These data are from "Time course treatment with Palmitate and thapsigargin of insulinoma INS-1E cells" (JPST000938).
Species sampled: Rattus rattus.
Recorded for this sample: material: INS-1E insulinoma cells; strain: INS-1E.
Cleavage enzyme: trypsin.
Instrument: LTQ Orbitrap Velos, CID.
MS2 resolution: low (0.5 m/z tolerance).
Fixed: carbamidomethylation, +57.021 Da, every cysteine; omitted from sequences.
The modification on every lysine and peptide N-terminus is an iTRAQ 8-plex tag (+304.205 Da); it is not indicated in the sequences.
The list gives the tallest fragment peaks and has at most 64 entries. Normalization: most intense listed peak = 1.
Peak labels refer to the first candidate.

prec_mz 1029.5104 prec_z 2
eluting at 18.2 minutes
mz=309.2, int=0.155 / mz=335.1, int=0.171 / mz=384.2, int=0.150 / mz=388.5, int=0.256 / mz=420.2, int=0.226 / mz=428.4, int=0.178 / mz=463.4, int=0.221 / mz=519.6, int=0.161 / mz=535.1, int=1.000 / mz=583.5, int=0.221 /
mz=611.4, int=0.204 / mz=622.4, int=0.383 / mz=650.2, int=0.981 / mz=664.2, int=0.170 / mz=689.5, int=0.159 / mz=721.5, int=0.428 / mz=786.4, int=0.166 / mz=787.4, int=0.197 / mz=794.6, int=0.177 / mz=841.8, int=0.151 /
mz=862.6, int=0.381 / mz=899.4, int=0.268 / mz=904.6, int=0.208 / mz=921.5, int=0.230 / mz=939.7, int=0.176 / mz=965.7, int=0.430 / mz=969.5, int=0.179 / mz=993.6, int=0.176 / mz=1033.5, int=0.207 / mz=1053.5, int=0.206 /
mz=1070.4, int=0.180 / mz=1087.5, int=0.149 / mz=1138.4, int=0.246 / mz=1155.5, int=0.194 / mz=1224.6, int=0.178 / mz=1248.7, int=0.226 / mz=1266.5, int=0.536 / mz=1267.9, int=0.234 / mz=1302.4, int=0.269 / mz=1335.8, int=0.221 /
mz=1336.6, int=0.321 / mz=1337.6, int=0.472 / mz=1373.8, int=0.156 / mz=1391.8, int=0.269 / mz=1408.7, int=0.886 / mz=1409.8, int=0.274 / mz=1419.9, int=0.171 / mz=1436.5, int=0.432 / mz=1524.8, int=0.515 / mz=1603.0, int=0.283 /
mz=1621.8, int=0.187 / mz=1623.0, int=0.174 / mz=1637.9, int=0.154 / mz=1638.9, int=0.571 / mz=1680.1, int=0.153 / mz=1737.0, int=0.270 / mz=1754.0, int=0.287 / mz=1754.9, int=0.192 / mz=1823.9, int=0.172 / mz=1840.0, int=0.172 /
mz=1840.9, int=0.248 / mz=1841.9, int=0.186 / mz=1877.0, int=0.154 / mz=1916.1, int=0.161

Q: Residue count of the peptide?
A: Residues: 14.

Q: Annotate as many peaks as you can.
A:
y4 721.5
y11 1408.7
y13 +DD 1638.9
b1 +D 420.2
b2 +D 535.1
b3 +D 650.2
b8 1138.4
b9 +Q 1266.5
b10 +A 1337.6
b11 +V 1436.5
y13-17 1621.8
b4-18 689.5
b7-18 1033.5
y3 or a3 622.4
y11 13C 1409.8

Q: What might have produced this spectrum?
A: DDDGQSESQAVNGK (confidence 98%)